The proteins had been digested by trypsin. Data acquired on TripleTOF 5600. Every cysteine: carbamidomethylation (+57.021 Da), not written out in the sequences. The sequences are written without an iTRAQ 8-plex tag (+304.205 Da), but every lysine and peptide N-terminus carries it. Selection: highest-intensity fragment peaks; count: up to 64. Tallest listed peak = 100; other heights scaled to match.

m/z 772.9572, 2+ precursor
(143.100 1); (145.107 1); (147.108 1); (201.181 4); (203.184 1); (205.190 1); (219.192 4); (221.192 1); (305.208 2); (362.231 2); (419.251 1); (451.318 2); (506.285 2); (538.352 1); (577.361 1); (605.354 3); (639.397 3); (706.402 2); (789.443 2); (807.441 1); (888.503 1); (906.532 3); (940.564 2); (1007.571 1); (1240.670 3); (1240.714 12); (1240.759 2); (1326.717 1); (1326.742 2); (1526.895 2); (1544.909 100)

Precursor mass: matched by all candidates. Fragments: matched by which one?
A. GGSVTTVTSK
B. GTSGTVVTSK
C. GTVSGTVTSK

A, sequence GGSVTTVTSK.

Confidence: 0.99
Ion assignments: {"362.231": "b1", "419.251": "b2", "451.318": "y1", "506.285": "b3", "538.352": "y2", "577.361": "a4", "605.354": "b4", "639.397": "y3", "706.402": "b5", "789.443": "b6-18", "807.441": "b6", "888.503": "b7-18", "906.532": "b7", "940.564": "y6", "1007.571": "b8", "1544.909": "precursor"}